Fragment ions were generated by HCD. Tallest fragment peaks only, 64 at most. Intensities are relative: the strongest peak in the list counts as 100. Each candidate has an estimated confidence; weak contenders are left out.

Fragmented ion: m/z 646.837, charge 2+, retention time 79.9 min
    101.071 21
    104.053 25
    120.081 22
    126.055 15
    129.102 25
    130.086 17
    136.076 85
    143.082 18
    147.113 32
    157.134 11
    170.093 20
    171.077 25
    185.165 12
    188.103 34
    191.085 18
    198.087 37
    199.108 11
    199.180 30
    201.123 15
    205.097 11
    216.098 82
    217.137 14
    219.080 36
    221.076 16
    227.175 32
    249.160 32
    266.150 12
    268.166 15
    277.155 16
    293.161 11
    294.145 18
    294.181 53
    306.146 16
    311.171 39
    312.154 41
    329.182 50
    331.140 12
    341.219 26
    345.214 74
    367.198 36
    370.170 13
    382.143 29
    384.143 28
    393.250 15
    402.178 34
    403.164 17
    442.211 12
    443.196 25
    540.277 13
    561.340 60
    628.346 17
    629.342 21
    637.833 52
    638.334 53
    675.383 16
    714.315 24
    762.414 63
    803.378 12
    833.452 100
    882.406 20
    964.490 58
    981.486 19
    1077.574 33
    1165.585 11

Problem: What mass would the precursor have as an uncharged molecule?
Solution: Subtract 1.00728 from the m/z and multiply the result by 2: 1291.659 Da.

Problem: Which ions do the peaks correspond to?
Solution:
833.452: y8
216.098: b2
762.414: y7
561.340: y5
964.490: y9
638.334: parent-H2O++ iso1
294.181: y2
637.833: parent-H2O++
329.182: b3
312.154: b3-NH3
311.171: b3-H2O
198.087: b2-H2O
188.103: a2
1077.574: y10
147.113: y1
129.102: y1-H2O
104.053: M immonium
443.196: b4-NH3
120.081: F immonium
101.071: a1
882.406: b9-H2O
981.486: b10-H2O
130.086: y1-NH3
675.383: y6
277.155: y2-NH3
201.123: int SL
268.166: int PAV
393.250: y3
370.170: int ASNP
442.211: b4-H2O

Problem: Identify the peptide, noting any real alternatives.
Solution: QSLMASNPAVFK
Estimated probability: 0.99